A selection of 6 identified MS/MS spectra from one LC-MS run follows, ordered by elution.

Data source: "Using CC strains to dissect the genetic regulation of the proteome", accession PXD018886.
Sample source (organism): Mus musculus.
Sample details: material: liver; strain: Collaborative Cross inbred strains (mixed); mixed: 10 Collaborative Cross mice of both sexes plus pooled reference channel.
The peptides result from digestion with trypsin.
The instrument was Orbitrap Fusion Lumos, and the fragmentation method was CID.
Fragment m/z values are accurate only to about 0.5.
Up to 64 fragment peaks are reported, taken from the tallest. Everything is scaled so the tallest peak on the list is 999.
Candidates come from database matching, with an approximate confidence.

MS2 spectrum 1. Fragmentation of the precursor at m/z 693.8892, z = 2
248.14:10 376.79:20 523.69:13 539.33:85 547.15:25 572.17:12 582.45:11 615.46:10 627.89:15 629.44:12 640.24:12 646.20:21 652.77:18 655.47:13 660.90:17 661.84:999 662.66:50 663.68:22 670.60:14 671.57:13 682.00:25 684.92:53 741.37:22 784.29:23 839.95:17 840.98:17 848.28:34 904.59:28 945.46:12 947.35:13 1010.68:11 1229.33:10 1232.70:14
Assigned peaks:
539.33: y2
741.37: y4
547.15: b3
646.20: b4
848.28: b6
684.92: precursor-H2O²⁺
Assignment: [+229.1629]-M[+15.9949]GIVSDYK[+229.1629] (prob. 0.90)
Precursor error: +0.6 ppm
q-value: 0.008

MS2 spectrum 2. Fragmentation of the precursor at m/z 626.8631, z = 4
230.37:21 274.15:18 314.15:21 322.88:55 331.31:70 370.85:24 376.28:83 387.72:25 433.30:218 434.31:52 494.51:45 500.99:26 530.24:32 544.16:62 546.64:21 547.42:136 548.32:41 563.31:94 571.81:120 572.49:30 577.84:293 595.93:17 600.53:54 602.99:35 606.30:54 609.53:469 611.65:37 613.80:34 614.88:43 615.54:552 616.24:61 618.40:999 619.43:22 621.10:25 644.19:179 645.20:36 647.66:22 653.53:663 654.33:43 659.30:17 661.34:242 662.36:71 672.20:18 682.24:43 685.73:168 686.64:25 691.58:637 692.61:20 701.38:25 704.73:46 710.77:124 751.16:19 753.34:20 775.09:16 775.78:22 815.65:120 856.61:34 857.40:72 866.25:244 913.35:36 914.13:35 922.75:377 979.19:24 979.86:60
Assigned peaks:
376.28: y1
433.30: y2
547.42: y3
661.34: y4
602.99: y9²⁺
701.38: b8²⁺
815.65: b10²⁺
866.25: b11²⁺
577.84: b11³⁺
922.75: b12²⁺
653.53: b13³⁺
691.58: b14³⁺
615.54: b6²⁺ or b12³⁺
434.31: y2+i
548.32: y3+i
662.36: y4+i
Assignment: [+229.1629]-ERK[+229.1629]DEIATVETINNGK[+229.1629] (prob. 0.99)
Precursor error: +0.7 ppm
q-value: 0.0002

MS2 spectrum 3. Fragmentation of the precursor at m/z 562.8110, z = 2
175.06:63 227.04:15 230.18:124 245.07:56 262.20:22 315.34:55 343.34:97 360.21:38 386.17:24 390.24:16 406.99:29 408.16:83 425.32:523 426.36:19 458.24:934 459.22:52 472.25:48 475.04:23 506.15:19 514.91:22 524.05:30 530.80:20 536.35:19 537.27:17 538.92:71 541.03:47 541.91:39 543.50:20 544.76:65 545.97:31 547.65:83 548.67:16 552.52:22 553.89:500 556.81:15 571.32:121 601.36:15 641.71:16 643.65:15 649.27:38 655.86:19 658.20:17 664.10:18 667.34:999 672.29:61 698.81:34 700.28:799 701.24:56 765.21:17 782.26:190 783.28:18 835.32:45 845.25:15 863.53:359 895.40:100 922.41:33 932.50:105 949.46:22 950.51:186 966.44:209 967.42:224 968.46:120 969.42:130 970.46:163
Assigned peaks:
175.06: y1
262.20: y2
425.32: y3
667.34: y5
782.26: y6
343.34: b1
458.24: b2
571.32: b3
700.28: b4
863.53: b5
950.51: b6
245.07: y2-NH3
408.16: y3-NH3
649.27: y5-H2O
932.50: b6-H2O
315.34: a1
543.50: a3
672.29: a4
922.41: a6
553.89: precursor-H2O²⁺
426.36: y3+i
459.22: b2+i
701.24: b4+i
783.28: y6+i
Assignment: [+229.1629]-LDLEYSR (prob. 0.99)
Precursor error: -0.2 ppm
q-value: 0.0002

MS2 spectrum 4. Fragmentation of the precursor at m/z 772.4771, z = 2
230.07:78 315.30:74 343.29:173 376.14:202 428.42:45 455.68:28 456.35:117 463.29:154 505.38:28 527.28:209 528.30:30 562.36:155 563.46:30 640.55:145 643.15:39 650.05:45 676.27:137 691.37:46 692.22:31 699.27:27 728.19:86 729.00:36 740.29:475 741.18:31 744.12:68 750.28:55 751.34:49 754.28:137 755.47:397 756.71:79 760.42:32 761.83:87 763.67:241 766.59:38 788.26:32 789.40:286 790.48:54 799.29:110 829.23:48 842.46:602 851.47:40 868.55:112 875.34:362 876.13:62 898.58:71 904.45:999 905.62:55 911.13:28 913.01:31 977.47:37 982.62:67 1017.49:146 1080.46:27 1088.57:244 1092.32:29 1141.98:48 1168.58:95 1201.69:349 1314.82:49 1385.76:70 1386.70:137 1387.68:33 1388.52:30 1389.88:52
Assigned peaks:
376.14: y1
505.38: y2
562.36: y3
676.27: y4
789.40: y5
904.45: y6
1017.49: y7
1088.57: y8
1201.69: y9
343.29: b1
456.35: b2
527.28: b3
640.55: b4
755.47: b5
868.55: b6
982.62: b7
1168.58: b9
315.30: a1
428.42: a2
763.67: precursor-H2O²⁺
528.30: b3+i
563.46: y3+i
790.48: y5+i
905.62: y6+i
Assignment: [+229.1629]-IIAIDINGEK[+229.1629] (prob. 0.99)
Precursor error: +0.6 ppm
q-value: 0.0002

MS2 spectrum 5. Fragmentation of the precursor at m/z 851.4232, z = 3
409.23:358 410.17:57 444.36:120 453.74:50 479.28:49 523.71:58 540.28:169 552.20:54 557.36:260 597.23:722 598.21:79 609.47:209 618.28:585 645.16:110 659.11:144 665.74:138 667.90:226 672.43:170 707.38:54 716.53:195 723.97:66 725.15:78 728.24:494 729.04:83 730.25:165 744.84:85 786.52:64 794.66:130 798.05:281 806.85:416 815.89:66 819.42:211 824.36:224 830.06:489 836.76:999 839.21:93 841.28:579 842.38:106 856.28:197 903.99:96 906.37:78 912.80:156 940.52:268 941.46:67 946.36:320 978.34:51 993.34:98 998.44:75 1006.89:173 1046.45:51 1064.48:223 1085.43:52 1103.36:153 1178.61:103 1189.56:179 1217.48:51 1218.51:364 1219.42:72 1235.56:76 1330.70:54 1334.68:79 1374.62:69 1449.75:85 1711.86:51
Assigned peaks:
409.23: y3
540.28: y4
597.23: y5
728.24: y6
841.28: y7
940.52: y8
552.20: y9²⁺
1218.51: y10
1374.62: y12
744.84: y13²⁺
444.36: b2
557.36: b3
672.43: b4
819.42: b5
906.37: b6
453.74: b6²⁺
993.34: b7
1064.48: b8
1178.61: b9
1235.56: b10
618.28: b10²⁺
1334.68: b11
667.90: b11²⁺
1449.75: b12
806.85: b13²⁺
1711.86: b14
856.28: b14²⁺
912.80: b15²⁺
978.34: b16²⁺
1006.89: b17²⁺
1189.56: b20²⁺
1085.43: y9-H2O
1217.48: b10-H2O
716.53: b12-H2O²⁺
798.05: b13-H2O²⁺
903.99: b15-H2O²⁺
609.47: b10-H2O²⁺ or y10²⁺
659.11: y11²⁺ or b11-H2O²⁺
824.36: y7-NH3 or y15²⁺
410.17: y3+i
598.21: y5+i
729.04: y6+i
842.38: y7+i
941.46: y8+i
1219.42: y10+i
Assignment: [+229.1629]-TIIDM[+15.9949]SSANGVDYVIMGMPHR (prob. 0.99)
Precursor error: +1.6 ppm
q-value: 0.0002

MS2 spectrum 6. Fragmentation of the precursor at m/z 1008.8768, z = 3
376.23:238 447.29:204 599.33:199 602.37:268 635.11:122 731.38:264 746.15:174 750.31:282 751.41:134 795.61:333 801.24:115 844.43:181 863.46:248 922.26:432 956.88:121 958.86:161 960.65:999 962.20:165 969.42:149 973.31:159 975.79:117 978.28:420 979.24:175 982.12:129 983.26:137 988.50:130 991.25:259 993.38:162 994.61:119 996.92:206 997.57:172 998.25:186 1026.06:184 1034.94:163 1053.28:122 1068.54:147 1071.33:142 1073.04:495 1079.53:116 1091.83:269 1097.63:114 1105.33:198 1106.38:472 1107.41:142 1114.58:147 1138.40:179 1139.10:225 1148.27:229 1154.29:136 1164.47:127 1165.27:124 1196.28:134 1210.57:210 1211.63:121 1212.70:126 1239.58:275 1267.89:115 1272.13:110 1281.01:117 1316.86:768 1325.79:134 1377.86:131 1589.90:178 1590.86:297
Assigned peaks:
376.23: y1
447.29: y2
750.31: y5
863.46: y6
1164.47: y9
993.38: b9
1106.38: b10
746.15: b14²⁺
1589.90: b15
795.61: b15²⁺
988.50: b19²⁺
1138.40: b22²⁺
1239.58: b24²⁺
922.26: b18-H2O²⁺
751.41: y5+i
1107.41: b10+i
Assignment: [+229.1629]-GYGEEGGGGLTGLLVGTLDSVLDSTAK[+229.1629] (prob. 0.90)
Precursor error: +0.6 ppm
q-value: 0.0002